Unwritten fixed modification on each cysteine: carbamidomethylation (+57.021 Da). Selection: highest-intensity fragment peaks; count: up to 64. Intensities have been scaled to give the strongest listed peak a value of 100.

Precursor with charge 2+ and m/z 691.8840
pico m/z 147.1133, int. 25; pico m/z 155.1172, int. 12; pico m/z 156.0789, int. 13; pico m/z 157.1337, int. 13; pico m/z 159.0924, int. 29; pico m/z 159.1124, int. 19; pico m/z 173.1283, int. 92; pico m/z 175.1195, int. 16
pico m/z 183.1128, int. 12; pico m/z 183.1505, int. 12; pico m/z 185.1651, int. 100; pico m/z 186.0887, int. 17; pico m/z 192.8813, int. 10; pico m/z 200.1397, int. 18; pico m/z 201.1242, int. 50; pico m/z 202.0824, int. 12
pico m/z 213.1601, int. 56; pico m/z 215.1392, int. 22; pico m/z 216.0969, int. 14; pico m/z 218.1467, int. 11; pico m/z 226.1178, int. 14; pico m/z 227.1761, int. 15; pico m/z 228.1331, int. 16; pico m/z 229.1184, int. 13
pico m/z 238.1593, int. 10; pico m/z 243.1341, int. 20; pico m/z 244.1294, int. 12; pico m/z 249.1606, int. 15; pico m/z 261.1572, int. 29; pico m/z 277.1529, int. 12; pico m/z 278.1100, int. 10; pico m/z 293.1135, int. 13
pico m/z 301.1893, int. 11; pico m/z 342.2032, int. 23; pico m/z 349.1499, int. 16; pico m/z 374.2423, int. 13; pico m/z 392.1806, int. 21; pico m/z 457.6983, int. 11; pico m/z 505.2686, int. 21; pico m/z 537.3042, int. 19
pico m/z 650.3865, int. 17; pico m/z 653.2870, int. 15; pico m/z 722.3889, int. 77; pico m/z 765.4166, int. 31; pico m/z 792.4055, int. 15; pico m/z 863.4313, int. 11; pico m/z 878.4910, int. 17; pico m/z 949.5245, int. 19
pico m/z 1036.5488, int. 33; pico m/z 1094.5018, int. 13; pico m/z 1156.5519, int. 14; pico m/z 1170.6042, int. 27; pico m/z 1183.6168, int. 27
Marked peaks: 147.1133 (y1 +K), 261.1572 (y2 +N), 374.2423 (y3 +L), 537.3042 (y4 +Y), 650.3865 (y5 +L), 765.4166 (y6 +D), 878.4910 (y7 +L), 1170.6042 (y9 +EY), 213.1601 (b2 +VL), 342.2032 (b3 +E), 505.2686 (b4 +Y), 244.1294 (y2-NH3), 185.1651 (a2), 392.1806 (int. YLD)
First choice: VLEYLDLYLNK, probability 99%
Modified residues: none
Precursor error: +3.0 ppm
Bond coverage: 9 of 10
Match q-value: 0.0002
Measured neutral mass: 1381.753 Da
Residues whose order the peaks leave open: V1-L2

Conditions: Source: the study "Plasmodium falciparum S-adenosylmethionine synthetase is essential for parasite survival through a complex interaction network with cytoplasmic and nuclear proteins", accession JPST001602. The sample: organism: Plasmodium falciparum; strain: NF54; extract: streptavidin pull-down of biotinylated proteins; method: nanoLC-MS/MS Orbitrap Exploris 480 DDA positive mode. The protein sample was treated with trypsin for digestion. Fragmentation technique: HCD.